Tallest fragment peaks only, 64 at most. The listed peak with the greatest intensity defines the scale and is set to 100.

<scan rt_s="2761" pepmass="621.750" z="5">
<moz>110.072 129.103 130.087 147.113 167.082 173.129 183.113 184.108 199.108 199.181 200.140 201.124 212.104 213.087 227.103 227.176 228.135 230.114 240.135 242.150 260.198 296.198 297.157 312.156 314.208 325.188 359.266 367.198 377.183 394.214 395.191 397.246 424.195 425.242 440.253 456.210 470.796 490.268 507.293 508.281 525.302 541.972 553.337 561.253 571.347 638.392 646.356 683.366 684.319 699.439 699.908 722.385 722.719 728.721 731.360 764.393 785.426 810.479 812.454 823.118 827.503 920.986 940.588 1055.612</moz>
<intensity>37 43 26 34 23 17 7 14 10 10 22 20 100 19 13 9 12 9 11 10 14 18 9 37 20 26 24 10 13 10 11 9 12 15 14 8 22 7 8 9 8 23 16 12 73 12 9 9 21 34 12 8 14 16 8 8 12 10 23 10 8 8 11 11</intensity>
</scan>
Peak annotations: 147.113 y(1) | 260.198 y(2) | 359.266 y(3) | 571.347 y(5) | 699.439 y(6) | 827.503 y(7) | 940.588 y(8) | 470.796 y(8)^2 | 1055.612 y(9) | 812.454 y(14)^2 | 541.972 y(14)^3 | 728.721 y(19)^3 | 785.426 y(21)^3 | 823.118 y(22)^3 | 212.104 b(2) | 325.188 b(3) | 525.302 b(5) | 638.392 b(6) | 722.385 b(20)^3 | 129.103 y(1)-H2O | 130.087 y(1)-NH3 | 553.337 y(5)-H2O | 810.479 y(7)-NH3 | 394.214 b(4)-H2O | 395.191 b(4)-NH3 | 507.293 b(5)-H2O | 508.281 b(5)-NH3 | 184.108 a(2) | 173.129 int LS-CO | 183.113 int LS-H2O | 199.108 int PE-CO | 199.181 int LL-CO | 200.140 int NL-CO | 201.124 int LS | 213.087 int PD | 227.103 int PE | 227.176 int LL | 228.135 int NL | 230.114 int TQ | 242.150 int QL | 296.198 int LSL-H2O | 312.156 int PDV | 314.208 int LSL | 424.195 int HSAQ | 425.242 int PDVI | 440.253 int KPDV | 456.210 int PETQ | 684.319 int PETQLD | 110.072 imm H | 722.719 b(20)^3 M+1
Interpretation: PNLSLLLGIHSAQHPETQLDLQKPDVIK [very strong, 98%]
Cleavages seen: 15 of 27
From protein: Centrosomal protein of 85 kDa (CEP85, Q6P2H3)
Protein positions: 700-727
Species: Homo sapiens
Measured neutral mass: 3103.714 Da

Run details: Species: Homo sapiens. Fragment ions were generated by HCD.